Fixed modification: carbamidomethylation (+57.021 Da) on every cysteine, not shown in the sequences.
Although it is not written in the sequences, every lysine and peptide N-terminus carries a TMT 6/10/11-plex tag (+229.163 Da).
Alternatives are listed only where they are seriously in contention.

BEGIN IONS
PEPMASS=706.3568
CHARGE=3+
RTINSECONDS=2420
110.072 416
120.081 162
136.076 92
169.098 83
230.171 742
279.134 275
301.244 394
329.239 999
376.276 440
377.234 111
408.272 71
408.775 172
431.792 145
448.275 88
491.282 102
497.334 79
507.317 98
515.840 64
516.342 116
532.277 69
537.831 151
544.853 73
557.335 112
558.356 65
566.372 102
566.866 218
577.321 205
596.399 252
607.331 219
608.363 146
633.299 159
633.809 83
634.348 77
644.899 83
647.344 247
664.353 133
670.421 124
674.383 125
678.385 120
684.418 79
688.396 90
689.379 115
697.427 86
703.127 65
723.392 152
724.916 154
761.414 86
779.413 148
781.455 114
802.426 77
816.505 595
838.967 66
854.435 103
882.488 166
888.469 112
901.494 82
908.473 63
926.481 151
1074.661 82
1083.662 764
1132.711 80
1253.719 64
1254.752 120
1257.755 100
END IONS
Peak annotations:
230.171: tag ion
376.276: y1
507.317: y2
557.335: b3
608.363: y3
670.421: b4
723.392: y4
854.435: y5
901.494: b7
Proposed peptide: PMVISSGM(+15.99)QSMDTMK (prob. 0.85); else something else (prob. 0.15)
Modifications: oxidation on M8
Molecular formula: C82[13C]8H155N19[15N]2O28S4
Calculated mass: 2116.0442 Da
Share of listed intensity explained: 18%
Bonds covered: 8 of 14
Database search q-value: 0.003
Neutral mass: 2116.049 Da
Order not shown by the fragments: P1-V3, S5-G7, M8-S10

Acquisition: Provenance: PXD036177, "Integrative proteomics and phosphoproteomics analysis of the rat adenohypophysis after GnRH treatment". The sample under study is from Rattus norvegicus. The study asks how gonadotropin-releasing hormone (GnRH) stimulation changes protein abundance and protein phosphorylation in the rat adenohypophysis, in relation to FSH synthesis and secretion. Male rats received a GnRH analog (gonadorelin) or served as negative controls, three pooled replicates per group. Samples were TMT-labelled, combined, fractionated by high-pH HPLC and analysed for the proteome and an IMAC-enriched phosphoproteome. Experimental condition: material: adenohypophysis; multiplexed conditions: negative control and GnRH (gonadorelin) treated. The proteins had been digested by trypsin. MS instrument: Q Exactive HF | fragmentation: HCD.